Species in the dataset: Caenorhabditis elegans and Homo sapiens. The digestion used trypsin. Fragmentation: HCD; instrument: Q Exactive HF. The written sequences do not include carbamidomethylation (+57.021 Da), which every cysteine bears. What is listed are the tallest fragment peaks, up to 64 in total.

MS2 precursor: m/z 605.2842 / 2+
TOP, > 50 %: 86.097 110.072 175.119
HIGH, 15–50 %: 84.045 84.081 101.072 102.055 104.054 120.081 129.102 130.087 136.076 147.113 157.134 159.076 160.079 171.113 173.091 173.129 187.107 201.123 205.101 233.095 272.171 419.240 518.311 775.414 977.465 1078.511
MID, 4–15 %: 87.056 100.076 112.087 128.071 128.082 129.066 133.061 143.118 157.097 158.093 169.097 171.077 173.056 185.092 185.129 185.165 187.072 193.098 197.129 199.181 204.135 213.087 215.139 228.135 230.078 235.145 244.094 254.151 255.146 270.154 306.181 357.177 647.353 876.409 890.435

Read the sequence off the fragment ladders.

The precursor at m/z 605.2842 with charge 2+ has a neutral mass of 1208.554 Da.

y-ion ladder, read starting at the C-terminus, from H2O plus a proton (19.018):
y1 175.119: +156.101 = R
y2 272.171: +97.052 = P
y3 419.240: +147.069 = F
y4 518.311: +99.071 = V
y5 647.353: +129.042 = E
y6 775.414: +128.061 = Q
y7 890.435: +115.021 = D
y8 977.465: +87.030 = S
y9 1078.511: +101.046 = T
End of the y ladder to MH+: 131.05 = M

MTSDQEVFPR is the matched peptide, and its calculated mass is 1208.550 Da.

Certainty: 0.99
Assignments: Imm-E-H2O = 84.05, Imm-Q = 101.07, Imm-E = 102.06, Imm-M = 104.05, Imm-R-NH3 = 112.09, Imm-F = 120.08, y1-NH3 = 158.09, y1 = 175.12, a2 = 205.10, b2 = 233.10, y2-NH3 = 255.15, y2 = 272.17, int. QEV = 357.18, y3 = 419.24, y4 = 518.31, y5 = 647.35, y6 = 775.41, y7 = 890.44, y8 = 977.47, y9 = 1078.51